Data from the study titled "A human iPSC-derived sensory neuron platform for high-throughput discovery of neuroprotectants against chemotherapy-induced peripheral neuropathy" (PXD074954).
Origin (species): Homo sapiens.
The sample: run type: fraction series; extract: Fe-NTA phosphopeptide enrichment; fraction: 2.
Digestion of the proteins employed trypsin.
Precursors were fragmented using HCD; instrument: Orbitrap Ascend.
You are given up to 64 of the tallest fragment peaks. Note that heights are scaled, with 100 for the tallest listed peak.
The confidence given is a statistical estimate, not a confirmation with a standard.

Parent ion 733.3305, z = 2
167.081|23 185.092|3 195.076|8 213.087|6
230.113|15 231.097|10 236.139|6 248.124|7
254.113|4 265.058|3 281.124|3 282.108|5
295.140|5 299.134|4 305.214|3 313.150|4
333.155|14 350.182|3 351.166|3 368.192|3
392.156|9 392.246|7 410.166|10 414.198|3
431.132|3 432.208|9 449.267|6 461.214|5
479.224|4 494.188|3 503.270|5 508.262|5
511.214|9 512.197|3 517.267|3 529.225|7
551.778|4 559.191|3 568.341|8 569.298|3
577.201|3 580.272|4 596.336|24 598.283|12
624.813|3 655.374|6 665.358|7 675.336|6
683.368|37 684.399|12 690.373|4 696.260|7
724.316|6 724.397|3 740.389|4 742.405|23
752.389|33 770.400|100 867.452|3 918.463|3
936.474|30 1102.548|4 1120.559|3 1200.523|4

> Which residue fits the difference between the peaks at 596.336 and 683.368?
The separation is 87.032, consistent with serine (S) at residue mass 87.032.

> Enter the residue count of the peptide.
A total of 11 residues.

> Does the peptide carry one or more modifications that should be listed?
Yes. Modification entry: a TMTpro tag on the N-terminus and phosphorylation on S7.

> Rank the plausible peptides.
(+304.21)-SGFSSPS(+79.97)PSQT
Reliability: almost certain, 99%

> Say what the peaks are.
ion	m/z
y2	248.124
y4	432.208
y6	696.260
b1	392.246
b2	449.267
b3	596.336
b4	683.368
b5	770.400
b6	867.452
y2-H2O	230.113
y2-NH3	231.097
y4-H2O	414.198
y6-H3PO4	598.283
b4-H2O	665.358
b5-H2O	752.389
b7-H3PO4	936.474
b9-H3PO4	1120.559
b9-H2O	1200.523
a3	568.341
a4	655.374
a5	742.405
int. SP-H2O	167.081
int. SP	185.092
int. PS(+79.97)	265.058
int. PSQ-H2O	295.140
int. PSQ	313.150
int. PS(+79.97)PSQ	577.201
cleaved tag	305.214

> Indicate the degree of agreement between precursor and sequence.
The deviation from the calculated m/z of 733.3302 is +0.4 ppm.

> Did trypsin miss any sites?
No site was missed.

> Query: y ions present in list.
y2, y4 and y6.